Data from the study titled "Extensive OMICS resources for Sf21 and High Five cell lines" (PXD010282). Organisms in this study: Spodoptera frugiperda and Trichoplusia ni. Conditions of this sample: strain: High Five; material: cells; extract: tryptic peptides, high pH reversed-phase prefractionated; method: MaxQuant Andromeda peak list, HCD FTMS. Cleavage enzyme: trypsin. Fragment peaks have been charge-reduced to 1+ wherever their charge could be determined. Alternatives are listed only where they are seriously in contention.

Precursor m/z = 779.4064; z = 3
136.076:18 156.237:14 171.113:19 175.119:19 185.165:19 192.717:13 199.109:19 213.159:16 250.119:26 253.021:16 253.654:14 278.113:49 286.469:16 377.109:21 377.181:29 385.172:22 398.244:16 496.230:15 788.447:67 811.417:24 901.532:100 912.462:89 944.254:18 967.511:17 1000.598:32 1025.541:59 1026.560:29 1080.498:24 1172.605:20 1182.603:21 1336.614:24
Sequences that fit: {"TSTLRNDYEGQAVLINC[+57.0215]LLR": "90%"}
Mods: carbamidomethylation on C17; Chemical formula: C99H166N30O33S; Explained intensity: 32%; Bond coverage: 5 of 19; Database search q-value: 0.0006; Neutral mass: 2335.197 Da
Assigned peaks: y1 at 175.119, y6 at 788.447, y7 at 901.532, y8 at 1000.598, b9 at 1080.498, b12 at 1336.614, Imm-Y at 136.076